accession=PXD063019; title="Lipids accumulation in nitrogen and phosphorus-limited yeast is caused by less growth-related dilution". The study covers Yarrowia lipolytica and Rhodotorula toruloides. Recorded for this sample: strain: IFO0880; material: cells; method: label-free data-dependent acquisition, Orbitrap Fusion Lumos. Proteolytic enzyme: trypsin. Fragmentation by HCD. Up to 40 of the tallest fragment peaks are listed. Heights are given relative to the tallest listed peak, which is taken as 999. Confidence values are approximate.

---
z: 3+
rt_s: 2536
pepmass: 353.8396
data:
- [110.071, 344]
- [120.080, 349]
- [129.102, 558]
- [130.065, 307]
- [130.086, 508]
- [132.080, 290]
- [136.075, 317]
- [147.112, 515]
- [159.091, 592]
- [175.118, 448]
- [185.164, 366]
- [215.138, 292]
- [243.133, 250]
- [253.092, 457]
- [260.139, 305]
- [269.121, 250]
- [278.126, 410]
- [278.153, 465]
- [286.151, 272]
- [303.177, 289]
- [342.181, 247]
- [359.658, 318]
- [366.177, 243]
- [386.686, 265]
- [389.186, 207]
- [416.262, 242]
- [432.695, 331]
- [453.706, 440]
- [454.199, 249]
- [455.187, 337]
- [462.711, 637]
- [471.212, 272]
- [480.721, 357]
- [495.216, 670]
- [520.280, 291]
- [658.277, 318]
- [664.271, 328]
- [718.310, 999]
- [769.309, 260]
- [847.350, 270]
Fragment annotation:
175.118	y1
303.177	y2
416.262	y3
278.126	y4 2+
718.310	y5
359.658	y5 2+
847.350	y6
480.721	y7 2+
286.151	y2-NH3
269.121	y4-H2O 2+
185.164	a2
136.075	imm(Y)
Matches:
- VLEYDLQR plus an aluminium ion in place of three protons (+23.958 Da), site not determined [0.90]
Measured neutral mass: 1058.497 Da